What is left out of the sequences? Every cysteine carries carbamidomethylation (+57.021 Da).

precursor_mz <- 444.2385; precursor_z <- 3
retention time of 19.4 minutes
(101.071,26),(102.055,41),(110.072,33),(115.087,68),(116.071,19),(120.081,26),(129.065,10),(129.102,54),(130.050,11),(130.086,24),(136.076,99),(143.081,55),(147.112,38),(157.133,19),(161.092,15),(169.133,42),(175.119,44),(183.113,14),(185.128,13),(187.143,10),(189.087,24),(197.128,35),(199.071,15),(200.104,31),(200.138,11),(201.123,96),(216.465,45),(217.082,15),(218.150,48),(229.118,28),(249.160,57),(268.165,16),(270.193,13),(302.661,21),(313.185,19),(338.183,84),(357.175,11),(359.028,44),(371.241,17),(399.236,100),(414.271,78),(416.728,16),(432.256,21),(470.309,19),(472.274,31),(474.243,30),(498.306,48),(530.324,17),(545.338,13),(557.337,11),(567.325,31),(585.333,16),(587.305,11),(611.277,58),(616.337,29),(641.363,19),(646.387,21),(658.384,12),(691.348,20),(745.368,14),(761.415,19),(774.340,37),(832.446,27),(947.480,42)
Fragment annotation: 175.119 y1 +R, 432.256 y3 +KE, 545.338 y4 +I, 646.387 y5 +T, 761.415 y6 +D, 832.446 y7 +A, 416.728 y7^2, 947.480 y8 +D, 474.243 y8^2, 143.081 b2 +AA, 200.104 b3 +G, 115.087 a2, 102.055 immonium E
First choice: AAGAIDADTIKER (0.99)
Mods: none
Calculated monoisotopic mass: 1329.6888 Da
Bond coverage: 9 of 12
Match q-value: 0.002
Protein match: Spectrin alpha actinin (EmuJ_000151600, A0A087VZH0)
Protein positions: 1688-1700
Organism: Echinococcus multilocularis
Observed mass: 1329.694 Da
Probably mixed in: RLEVSESDPVAK [z=3] - 147.112 y1, 218.150 y2, 270.193 b2, 399.236 b3, 414.271 y4, 498.306 b4, 585.333 b5, 745.368 y7

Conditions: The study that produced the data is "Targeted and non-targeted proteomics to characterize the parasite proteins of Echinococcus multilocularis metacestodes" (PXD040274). Taxon: Echinococcus multilocularis. Experimental condition: material: metacestode vesicle tissue; method: nanoLC C18, Q Exactive, data-dependent label-free. Proteins were digested with trypsin. The peptide ions were fragmented by HCD.